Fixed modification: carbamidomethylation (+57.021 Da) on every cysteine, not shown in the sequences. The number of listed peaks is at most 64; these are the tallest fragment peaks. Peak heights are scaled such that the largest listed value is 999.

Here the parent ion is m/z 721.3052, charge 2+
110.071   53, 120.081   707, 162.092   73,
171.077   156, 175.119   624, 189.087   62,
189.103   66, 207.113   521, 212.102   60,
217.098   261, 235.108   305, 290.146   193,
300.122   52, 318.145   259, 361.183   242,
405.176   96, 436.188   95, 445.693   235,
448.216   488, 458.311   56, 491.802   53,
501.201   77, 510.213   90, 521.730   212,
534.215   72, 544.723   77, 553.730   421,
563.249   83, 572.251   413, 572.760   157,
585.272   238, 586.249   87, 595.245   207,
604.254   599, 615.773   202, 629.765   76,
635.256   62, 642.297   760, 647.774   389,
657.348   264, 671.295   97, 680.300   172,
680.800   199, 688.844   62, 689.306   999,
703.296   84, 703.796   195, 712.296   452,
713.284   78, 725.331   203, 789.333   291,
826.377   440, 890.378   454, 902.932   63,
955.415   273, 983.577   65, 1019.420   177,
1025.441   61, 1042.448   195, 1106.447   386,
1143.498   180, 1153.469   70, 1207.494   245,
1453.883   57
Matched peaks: 175.119 y1 +R, 290.146 y2 +D, 361.183 y3 +A, 448.216 y4 +S, 585.272 y5 +H, 642.297 y6 +G, 789.333 y7 +M[+15.9949], 890.378 y8 +T, 445.693 y8++, 1019.420 y9 +E, 510.213 y9++, 1106.447 y10 +S, 553.730 y10++, 1207.494 y11 +T, 604.254 y11++, 647.774 y12++ +S, 235.108 b2 +FS, 725.331 y7-CH4SO, 826.377 y8-CH4SO, 1042.448 y10-CH4SO, 521.730 y10-CH4SO++, 544.723 y10-H2O++, 1143.498 y11-CH4SO, 572.251 y11-CH4SO++, 595.245 y11-H2O++, 615.773 y12-CH4SO++, 217.098 b2-H2O, 318.145 b3-H2O, 405.176 b4-H2O, 534.215 b5-H2O, 207.113 a2, 689.306 parent-CH4SO++, 712.296 parent-H2O++, 171.077 int(ST-H2O), 189.087 int(ST), 110.071 immonium H, 120.081 immonium F
Ranking:
1. FSTSETM[+15.9949]GHSADR [99%]
Molecular formula: C57H88N18O24S
Mass error: +1.3 ppm
Share of listed intensity explained: 81%
Protein match: Trifunctional enzyme subunit beta, mitochondrial (HADHB, P55084)
Position in protein: 217-229
Observed mass: 1440.596 Da
Order not fixed by the main ion series: none

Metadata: Species sampled: Homo sapiens. Sample conditions: method: Q Exactive, LC-MS/MS. Ion dissociation was performed by HCD.